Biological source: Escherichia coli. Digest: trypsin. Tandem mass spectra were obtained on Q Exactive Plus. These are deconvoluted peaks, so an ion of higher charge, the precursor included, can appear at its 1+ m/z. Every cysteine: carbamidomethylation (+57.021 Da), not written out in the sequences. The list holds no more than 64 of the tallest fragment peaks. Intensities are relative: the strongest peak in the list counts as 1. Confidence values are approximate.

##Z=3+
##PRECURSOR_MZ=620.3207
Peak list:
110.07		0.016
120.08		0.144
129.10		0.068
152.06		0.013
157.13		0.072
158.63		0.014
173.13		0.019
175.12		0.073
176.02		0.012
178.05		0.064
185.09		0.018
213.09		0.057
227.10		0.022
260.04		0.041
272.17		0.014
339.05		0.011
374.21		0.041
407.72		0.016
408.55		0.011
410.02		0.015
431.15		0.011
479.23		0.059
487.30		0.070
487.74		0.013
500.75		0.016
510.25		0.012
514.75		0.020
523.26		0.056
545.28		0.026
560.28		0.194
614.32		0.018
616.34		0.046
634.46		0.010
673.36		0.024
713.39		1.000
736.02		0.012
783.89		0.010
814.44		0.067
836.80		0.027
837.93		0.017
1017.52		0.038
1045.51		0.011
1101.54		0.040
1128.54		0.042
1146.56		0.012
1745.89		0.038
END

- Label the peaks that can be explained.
  120.08 [immonium F]; 175.12 [y1]; 185.09 [a2]; 213.09 [b2]; 227.10 [internal PE]; 374.21 [y3]; 407.72 [y7++]; 479.23 [b9-NH3++]; 487.30 [y4]; 487.74 [b9++]; 514.75 [b10-NH3++]; 523.26 [b10++]; 614.32 [precursor-H2O+++]; 616.34 [y5]; 713.39 [y6]; 814.44 [y7]; 1017.52 [a10]; 1045.51 [b10]; 1128.54 [b11-H2O]; 1146.56 [b11]

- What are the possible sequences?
  1. PDMKLFAGNATPELAQR [0.99]

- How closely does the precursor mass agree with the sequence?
  The calculated m/z is 620.3208, so the error is -0.2 ppm.

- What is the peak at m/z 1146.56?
  The annotation at m/z 1146.56 is b11, which stands for the first 11 residues (PDMKLFAGNAT), charge 1+.

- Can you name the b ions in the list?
  b2, b9, b10 and b11.

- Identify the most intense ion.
  The ion observed at m/z 713.39 is y6. It represents the last 6 residues (PELAQR), charge 1+.